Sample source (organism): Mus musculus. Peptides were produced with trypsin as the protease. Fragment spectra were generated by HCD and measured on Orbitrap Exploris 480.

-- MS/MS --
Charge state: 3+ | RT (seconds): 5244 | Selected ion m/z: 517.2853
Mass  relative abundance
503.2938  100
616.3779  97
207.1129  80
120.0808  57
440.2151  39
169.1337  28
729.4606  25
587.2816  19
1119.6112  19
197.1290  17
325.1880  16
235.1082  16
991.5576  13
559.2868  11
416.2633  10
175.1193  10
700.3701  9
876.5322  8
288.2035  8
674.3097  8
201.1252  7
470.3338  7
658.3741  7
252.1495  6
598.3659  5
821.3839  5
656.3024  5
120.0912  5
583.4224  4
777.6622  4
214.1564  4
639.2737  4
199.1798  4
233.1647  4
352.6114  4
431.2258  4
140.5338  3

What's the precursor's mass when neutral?
By the relation M = (m/z − 1.00728) × 3, M is 1548.834 Da.

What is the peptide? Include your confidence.
- SFPVQDFLLSQLR (secure)

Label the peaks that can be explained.
503.2938,y4
616.3779,y5
207.1129,a2
120.0808,immonium F
440.2151,internal PVQD
169.1337,internal PV-CO
729.4606,y6
587.2816,internal PVQDF
1119.6112,y9
197.1290,internal PV
325.1880,internal PVQ
235.1082,b2
991.5576,y8
559.2868,b5
416.2633,y3
175.1193,y1
700.3701,internal PVQDFL
876.5322,y7
288.2035,y2
674.3097,b6
201.1252,internal LS
658.3741,y11++
252.1495,y4++
598.3659,y5-H2O
821.3839,b7
656.3024,b6-H2O
431.2258,b4

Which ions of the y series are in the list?
y1, y2, y3, y4, y5, y6, y7, y8, y9 and y11.

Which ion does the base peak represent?
The m/z 503.2938 peak is y4, meaning the last 4 residues (SQLR), charge 1+.

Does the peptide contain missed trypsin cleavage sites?
Zero missed sites.